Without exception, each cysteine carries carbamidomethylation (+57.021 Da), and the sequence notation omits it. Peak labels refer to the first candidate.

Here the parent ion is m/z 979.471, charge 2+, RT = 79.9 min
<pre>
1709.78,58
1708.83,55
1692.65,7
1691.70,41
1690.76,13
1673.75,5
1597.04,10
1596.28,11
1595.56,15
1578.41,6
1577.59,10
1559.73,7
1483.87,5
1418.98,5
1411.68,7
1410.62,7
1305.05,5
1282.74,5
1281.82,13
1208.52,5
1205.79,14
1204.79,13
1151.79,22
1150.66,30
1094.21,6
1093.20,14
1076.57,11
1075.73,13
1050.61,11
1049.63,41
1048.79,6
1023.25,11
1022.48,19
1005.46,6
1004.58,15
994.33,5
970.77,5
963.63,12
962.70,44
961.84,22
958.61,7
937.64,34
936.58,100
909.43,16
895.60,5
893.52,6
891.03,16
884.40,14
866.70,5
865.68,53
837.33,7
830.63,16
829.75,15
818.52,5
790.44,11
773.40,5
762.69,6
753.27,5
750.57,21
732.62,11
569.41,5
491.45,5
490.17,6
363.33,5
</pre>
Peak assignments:
* 363.33 = y3
* 750.57 = y6
* 865.68 = y7
* 936.58 = y8
* 1049.63 = y9
* 1150.66 = y10
* 1281.82 = y11
* 1410.62 = y12
* 909.43 = b8
* 1022.48 = b9
* 1208.52 = b11
* 1708.83 = b15
* 790.44 = b7-H2O
* 1004.58 = b9-H2O
* 1690.76 = b15-H2O
* 1691.70 = b15-NH3
* 970.77 = parent-H2O++
* 866.70 = y7 M+1
* 937.64 = y8 M+1
* 1005.46 = b9-H2O M+1
* 1050.61 = y9 M+1
* 1151.79 = y10 M+1
* 1282.74 = y11 M+1
* 1411.68 = y12 M+1
* 1692.65 = b15-NH3 M+1
* 1709.78 = b15 M+1
Top candidate: FLDGDEMTLADCNLLPK[+6.0201] (confident, 99%)
Molecular formula: C78[13C]6H134N20O29S2; Calculated monoisotopic mass: 1956.9268 Da; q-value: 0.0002; Precursor neutral mass: 1956.927 Da

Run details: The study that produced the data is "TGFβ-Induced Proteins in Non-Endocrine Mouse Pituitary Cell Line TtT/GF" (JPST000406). Sample source (organism): Mus musculus. TtT/GF cells SILAC-labelled (light Arg/Lys vs 13C6 Arg/Lys); vehicle (light) mixed with TGFβ or SB431542 (heavy) samples; proteins fractionated into about 24 fractions; LC-MS/MS on LTQ Orbitrap. Recorded for this sample: strain: TtT/GF; material: cultured cells; silac mix: vehicle (light) and TGFβ (heavy); fraction: fraction 1. Proteins were proteolysed with trypsin. Acquired on LTQ Orbitrap. Expect fragment mass errors of up to 0.5 m/z.